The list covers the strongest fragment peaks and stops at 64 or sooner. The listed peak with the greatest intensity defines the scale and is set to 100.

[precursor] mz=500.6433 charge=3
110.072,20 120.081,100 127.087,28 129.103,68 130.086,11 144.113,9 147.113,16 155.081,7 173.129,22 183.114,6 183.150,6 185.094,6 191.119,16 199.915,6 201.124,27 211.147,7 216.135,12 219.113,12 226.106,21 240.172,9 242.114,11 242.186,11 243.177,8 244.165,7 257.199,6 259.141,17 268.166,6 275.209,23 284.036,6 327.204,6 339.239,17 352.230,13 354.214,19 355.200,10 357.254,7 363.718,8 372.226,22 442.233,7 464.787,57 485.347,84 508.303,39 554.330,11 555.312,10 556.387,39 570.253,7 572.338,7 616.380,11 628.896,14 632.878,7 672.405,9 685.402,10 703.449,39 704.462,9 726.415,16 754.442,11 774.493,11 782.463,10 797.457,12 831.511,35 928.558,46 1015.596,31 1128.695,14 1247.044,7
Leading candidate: [+43.0058]-ISKISPGAFAPLKK
Conf.: favoured
Runners-up: ISK[+43.0058]ISPGAFAPLKK (outside chance)
The fragments leave the site open.
Source protein: Decorin (DCN, A0A6J0S9P1)
Residues: 115-128
Protein's organism: Pogona vitticeps
Measured neutral mass: 1498.908 Da
Identified fragments (top candidate):
120.081: Imm-F
127.087: internal-PG-CO
129.103: a1
130.086: y1-NH3
147.113: y1
155.081: internal-PG
173.129: internal-IS-CO
183.114: internal-IS-H2O
183.150: internal-PL-CO
185.094: internal-SP
191.119: internal-AF-CO
201.124: internal-IS
211.147: internal-PL
216.135: a2
219.113: internal-AF
242.114: internal-SPG
242.186: internal-KI
243.177: y4++
257.199: y2-H2O
275.209: y2
339.239: internal-PLK
352.230: y6++
354.214: b3-H2O
355.200: b3-NH3
363.718: b7++
372.226: b3
464.787: y9++
485.347: y4
508.303: y10++
554.330: b5-H2O
555.312: b5-NH3
556.387: y5
572.338: b5
628.896: y12++
672.405: y13++
703.449: y6
726.415: b7
774.493: y7
797.457: b8
831.511: y8
928.558: y9
1015.596: y10
1128.695: y11

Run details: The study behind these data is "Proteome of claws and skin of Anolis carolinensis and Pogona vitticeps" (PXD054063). Organisms in this study: Anolis carolinensis and Pogona vitticeps. The proteins had been digested by trypsin. Peptides were fragmented with HCD and the spectra were recorded on Orbitrap Exploris 480.